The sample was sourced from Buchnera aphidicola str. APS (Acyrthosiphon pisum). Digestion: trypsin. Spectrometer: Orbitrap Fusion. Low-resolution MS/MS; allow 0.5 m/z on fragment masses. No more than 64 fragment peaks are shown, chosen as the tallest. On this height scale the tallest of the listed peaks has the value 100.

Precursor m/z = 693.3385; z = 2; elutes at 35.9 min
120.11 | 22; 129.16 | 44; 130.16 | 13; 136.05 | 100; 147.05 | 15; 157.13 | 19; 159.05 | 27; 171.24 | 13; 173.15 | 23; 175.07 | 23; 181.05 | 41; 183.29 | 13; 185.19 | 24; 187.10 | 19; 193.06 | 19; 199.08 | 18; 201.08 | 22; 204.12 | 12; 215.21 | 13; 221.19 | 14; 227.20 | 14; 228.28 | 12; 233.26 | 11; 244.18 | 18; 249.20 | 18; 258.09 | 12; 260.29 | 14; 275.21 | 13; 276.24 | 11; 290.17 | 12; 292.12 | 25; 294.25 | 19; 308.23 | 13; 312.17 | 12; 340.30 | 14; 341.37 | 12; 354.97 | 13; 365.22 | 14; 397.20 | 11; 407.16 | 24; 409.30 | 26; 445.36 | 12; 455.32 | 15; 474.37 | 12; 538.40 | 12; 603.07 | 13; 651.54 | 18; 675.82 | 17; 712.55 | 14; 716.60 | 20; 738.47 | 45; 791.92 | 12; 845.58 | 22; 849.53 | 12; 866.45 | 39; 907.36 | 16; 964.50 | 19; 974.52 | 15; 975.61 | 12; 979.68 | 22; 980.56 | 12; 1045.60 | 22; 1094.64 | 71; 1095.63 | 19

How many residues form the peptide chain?
Length: 11 residues.

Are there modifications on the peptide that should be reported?
No modifications to list.

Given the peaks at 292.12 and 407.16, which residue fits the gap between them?
Subtraction gives 115.04, which matches the residue mass of aspartate (D) (115.03).

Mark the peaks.
175.07 is y1 | 409.30 is y3 | 538.40 is y4 | 651.54 is y5 | 738.47 is y6 | 866.45 is y7 | 979.68 is y8 | 1094.64 is y9 | 292.12 is b2 | 407.16 is b3 | 157.13 is y1-18 | 275.21 is b2-17 | 120.11 is imm F | 980.56 is y8 M+1 | 1095.63 is y9 M+1

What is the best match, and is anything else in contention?
YQDLQSLESFR (high, 99%)

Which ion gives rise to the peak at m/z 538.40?
m/z 538.40 is labelled y4, which refers to the last 4 residues (ESFR), charge 1+.

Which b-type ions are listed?
b2 and b3.